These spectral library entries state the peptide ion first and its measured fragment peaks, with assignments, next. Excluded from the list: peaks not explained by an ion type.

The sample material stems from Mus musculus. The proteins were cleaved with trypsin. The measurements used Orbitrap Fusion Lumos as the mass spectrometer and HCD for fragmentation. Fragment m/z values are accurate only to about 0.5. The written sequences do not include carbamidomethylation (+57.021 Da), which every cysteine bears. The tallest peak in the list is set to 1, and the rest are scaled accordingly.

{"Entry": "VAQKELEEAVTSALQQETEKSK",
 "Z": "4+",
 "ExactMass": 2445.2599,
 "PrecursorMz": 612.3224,
 "mz": [129.16,143.11,171.21,299.13,345.34,464.44,500.00,592.53,625.01,675.59,725.06,753.71,760.55,783.36,798.48,832.43,889.57,927.47,946.34,977.50,998.49,999.48,1001.57,1010.66,1074.65,1090.60,1161.59,1248.68,1249.69,1349.69],
 "I": [0.13,0.21,0.23,0.11,0.09,0.18,0.15,0.21,0.37,1.00,0.41,0.40,0.30,0.39,0.16,0.08,0.10,0.09,0.14,0.11,0.20,0.11,0.05,0.09,0.05,0.05,0.03,0.03,0.03,0.02],
 "ion": ["y1-18","a2","b2","b3","y3-17","b8^2","b9^2","y5","y11^2","y12^2","y13^2","y20-18^3","y14^2","y21^3","b7","y7-17","y16^2","b8","y17^2","y8","b9","b9+i","y18-18^2","y18^2","y19^2","y9","y10","y11","y11+i","y12"]}
Conf.: 99%

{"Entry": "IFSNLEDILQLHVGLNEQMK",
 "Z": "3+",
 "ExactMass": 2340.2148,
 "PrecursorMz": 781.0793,
 "mz": [120.23,129.11,147.20,233.18,261.09,348.26,406.15,444.38,462.30,558.34,649.32,705.61,761.82,884.14,914.42,918.47,940.78,997.65,1023.58,1041.27,1055.53,1114.74,1168.61],
 "I": [0.12,0.12,0.06,0.55,0.37,0.06,0.04,0.05,0.06,0.05,0.08,0.11,0.14,0.47,0.08,0.10,0.21,0.17,0.07,1.00,0.14,0.24,0.06],
 "ion": ["imm F","y1-18","y1","a2","b2","b3","y3","b4-18","b4","b5-17","y5","y12^2","y13^2 or b13^2","y15^2","b8-18","y8","y16^2","y17^2","b18-18^2","y18^2","y9","y19^2","y10"]}
Conf.: 99%